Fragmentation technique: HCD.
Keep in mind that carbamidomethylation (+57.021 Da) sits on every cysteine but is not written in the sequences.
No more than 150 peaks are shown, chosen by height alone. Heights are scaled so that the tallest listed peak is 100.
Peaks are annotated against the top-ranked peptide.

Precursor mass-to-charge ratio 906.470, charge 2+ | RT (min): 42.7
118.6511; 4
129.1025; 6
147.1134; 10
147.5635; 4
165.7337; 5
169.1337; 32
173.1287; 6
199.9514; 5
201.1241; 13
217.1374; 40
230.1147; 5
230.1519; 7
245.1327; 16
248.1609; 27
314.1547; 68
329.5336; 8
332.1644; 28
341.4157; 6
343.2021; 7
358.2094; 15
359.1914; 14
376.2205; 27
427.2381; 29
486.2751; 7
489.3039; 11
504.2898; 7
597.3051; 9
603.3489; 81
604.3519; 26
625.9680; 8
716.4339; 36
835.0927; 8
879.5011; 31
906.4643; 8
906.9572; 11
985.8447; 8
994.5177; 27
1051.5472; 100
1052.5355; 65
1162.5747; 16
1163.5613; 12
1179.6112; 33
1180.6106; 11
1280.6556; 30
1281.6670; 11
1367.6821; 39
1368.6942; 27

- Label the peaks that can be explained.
  y(1) = 147.1134, y(2) = 248.1609, y(3) = 376.2205, y(4) = 489.3039, y(5) = 603.3489, y(6) = 716.4339, y(7) = 879.5011, y(8) = 994.5177, y(9) = 1051.5472, y(10) = 1179.6112, y(11) = 1280.6556, y(12) = 1367.6821, b(2) = 245.1327, b(3) = 332.1644, y(1)-H2O = 129.1025, y(2)-H2O = 230.1519, y(3)-H2O = 358.2094, y(3)-NH3 = 359.1914, y(10)-NH3 = 1162.5747, b(3)-H2O = 314.1547, b(4)-H2O = 427.2381, a(2) = 217.1374, precursor^2 = 906.4643, internal SL-CO = 173.1287, internal SL = 201.1241, internal TQ = 230.1147, y(5) 13C = 604.3519, y(10) 13C = 1180.6106, y(11) 13C = 1281.6670, y(12) 13C = 1368.6942

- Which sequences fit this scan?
  IMSLSTQGDYINLQTK
Chance of being right: 99%

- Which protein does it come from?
  Ras-related protein Rab-7L1 (RAB29, O14966), residues 181 to 196.

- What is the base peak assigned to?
  The peak at m/z 1051.5472 comes from y(9), that is, the last 9 residues (GDYINLQTK), charge 1+.

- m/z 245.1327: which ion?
  m/z 245.1327, ion b(2), the first 2 residues (IM), charge 1+.